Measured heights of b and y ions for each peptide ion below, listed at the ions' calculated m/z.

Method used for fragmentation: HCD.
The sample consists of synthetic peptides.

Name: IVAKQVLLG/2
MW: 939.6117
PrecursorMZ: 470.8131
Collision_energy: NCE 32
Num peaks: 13
189.123 52 y2
213.160 35 b2
284.197 3 b3
302.207 2 y3
320.213 6 b6(2+)
412.292 11 b4
529.334 2 y5
540.350 55 b5
639.419 100 b6
657.429 15 y6
728.466 27 y7
752.503 67 b7
827.535 6 y8

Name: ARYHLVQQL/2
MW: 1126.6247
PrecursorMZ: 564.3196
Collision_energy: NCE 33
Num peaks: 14
132.102 9 y1
260.160 15 y2
264.638 11 b4(2+)
321.180 45 b5(2+)
370.714 34 b6(2+)
388.219 4 y3
391.209 4 b3
434.743 50 b7(2+)
498.772 18 b8(2+)
528.268 71 b4
641.352 74 b5
740.420 100 b6
868.479 61 b7
996.537 5 b8

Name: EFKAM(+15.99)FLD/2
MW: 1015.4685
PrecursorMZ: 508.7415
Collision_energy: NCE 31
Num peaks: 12
134.045 76 y1
247.129 58 y2
277.118 5 b2
312.147 5 b5(2+)
385.681 11 b6(2+)
394.197 5 y3
476.250 5 b4
623.286 32 b5
740.365 29 y6
770.354 100 b6
883.438 5 b7
887.433 5 y7

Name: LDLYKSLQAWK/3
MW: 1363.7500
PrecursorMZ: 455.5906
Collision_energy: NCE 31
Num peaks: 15
147.113 30 y1
229.118 70 b2
333.192 29 y2
342.202 13 b3
404.229 24 y3
430.753 50 y7(2+)
512.285 67 y8(2+)
532.288 17 y4
568.827 44 y9(2+)
626.340 100 y10(2+)
645.372 16 y5
720.393 7 b6
732.404 97 y6
860.499 64 y7
1023.562 23 y8

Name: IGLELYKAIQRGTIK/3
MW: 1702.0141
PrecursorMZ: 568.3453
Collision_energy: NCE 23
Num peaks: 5
589.356 25 y10(2+)
645.898 25 y11(2+)
710.420 50 y12(2+)
766.962 25 y13(2+)
795.472 100 y14(2+)

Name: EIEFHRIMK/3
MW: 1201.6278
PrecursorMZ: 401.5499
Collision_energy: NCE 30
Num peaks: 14
147.113 67 y1
243.134 9 b2
274.173 10 y4(2+)
278.153 23 y2
342.702 100 y5(2+)
391.237 5 y3
416.237 88 y6(2+)
463.248 20 b7(2+)
480.758 58 y7(2+)
528.768 4 b8(2+)
537.300 9 y8(2+)
547.338 31 y4
684.397 43 y5
831.466 11 y6

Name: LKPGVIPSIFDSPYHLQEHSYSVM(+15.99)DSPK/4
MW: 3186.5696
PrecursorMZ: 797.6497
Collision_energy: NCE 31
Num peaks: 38
147.113 9 y1
242.186 43 b2
244.166 28 y2
331.198 40 y3
339.239 92 b3
446.225 6 y4
495.329 9 b5
583.761 4 y10(2+)
593.260 9 y5
645.297 6 y16(3+)
674.307 13 y17(3+)
692.328 6 y6
712.312 4 y12(2+)
761.672 4 y19(3+)
768.854 11 y13(2+)
779.360 64 y7
792.498 6 b8
828.378 11 y21(3+)
837.383 15 y14(2+)
860.729 53 y22(3+)
898.423 9 y23(3+)
905.582 6 b9
918.915 4 y15(2+)
942.424 15 y8
967.441 34 y16(2+)
982.804 6 y26(3+)
1010.957 30 y17(2+)
1029.456 15 y9
1068.471 17 y18(2+)
1142.005 32 y19(2+)
1166.515 11 y10
1198.547 9 y20(2+)
1242.063 11 y21(2+)
1290.589 100 y22(2+)
1295.557 6 y11
1423.616 9 y12
1472.713 4 b26(2+)
1536.700 6 y13